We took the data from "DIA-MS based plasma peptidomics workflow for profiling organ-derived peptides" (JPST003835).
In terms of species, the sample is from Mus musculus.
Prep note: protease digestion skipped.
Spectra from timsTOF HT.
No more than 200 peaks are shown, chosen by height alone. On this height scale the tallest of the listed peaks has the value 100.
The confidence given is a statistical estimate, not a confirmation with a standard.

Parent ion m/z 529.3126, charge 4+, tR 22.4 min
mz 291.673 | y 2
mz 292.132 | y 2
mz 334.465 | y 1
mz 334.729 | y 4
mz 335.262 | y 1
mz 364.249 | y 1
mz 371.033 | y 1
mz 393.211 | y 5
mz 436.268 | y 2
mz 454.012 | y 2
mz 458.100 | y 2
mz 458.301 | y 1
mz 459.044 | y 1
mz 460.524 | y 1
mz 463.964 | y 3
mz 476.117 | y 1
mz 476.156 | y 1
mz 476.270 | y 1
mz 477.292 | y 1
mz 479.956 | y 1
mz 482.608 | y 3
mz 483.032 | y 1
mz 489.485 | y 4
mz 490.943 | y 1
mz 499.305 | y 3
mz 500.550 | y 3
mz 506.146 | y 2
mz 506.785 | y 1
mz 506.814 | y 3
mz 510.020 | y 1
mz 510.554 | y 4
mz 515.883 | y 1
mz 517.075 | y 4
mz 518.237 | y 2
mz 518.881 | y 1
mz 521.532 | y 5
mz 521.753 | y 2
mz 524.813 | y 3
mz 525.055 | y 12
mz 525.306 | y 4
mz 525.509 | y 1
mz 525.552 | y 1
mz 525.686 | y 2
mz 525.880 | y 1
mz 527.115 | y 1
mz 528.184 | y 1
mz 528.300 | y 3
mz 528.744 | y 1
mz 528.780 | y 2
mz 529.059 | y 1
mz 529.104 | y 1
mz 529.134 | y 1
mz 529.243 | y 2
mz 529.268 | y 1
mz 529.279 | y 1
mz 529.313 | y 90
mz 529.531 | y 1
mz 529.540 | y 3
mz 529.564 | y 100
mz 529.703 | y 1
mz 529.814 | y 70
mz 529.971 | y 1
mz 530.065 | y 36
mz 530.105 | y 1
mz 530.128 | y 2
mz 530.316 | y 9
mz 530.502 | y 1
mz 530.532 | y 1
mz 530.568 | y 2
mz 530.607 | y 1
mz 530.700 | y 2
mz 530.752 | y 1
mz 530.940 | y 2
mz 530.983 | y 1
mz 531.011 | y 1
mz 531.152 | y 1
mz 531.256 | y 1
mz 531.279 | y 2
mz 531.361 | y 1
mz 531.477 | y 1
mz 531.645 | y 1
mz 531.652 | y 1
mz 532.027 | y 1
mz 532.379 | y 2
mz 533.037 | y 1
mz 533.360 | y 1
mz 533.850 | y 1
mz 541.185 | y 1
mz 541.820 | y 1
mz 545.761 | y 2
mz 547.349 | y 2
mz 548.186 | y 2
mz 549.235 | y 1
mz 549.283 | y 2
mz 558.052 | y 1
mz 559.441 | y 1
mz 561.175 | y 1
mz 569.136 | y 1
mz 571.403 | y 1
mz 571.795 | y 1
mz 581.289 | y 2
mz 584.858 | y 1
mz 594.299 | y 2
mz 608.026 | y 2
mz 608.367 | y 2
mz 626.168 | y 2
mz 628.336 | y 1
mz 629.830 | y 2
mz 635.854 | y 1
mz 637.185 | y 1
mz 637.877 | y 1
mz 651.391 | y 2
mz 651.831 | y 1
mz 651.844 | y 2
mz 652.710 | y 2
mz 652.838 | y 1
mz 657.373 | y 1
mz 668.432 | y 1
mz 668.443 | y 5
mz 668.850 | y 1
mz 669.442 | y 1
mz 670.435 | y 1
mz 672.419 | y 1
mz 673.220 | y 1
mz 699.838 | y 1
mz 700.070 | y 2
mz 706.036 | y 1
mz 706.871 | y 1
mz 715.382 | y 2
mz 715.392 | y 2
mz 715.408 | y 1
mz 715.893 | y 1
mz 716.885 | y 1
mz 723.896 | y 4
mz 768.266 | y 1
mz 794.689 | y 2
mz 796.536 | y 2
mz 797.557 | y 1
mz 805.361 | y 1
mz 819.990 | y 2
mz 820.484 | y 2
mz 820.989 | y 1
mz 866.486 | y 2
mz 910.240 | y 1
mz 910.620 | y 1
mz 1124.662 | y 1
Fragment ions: y4+ = 458.30; y5+ +I = 571.40; y6+ +P = 668.44; y6++ = 334.73; y7+ +K = 796.54; y14++ = 819.99; b3+ +YRR = 476.27; b11++ = 723.90; b9-H2O++ = 594.30; b11-NH3++ = 715.38; prec-H2O++++ = 524.81; prec-NH3++++ = 525.06; prec++++ = 529.31; prec-NH3++++ isotope = 525.31; prec-NH3++++ 2nd isotope = 525.55; prec++++ isotope = 529.56; prec++++ 2nd isotope = 529.81; prec++++ 3rd isotope = 530.07; y6+ isotope = 669.44
Peptide candidates:
1. YRRTVDREELKPIRLLG | fairly high, 90%
Mods: none; Elemental formula: C93H160N30O26; Mass error: +4.4 ppm; Share of listed intensity explained: 65%; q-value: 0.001; Protein match: Carnitine O-palmitoyltransferase 1, liver isoform (Cpt1a, P97742); Location: 282-298; Taxon: Mus musculus; Measured neutral mass: 2113.221 Da; Residues whose order the peaks leave open: Y1-R3, T4-L10, R14-G17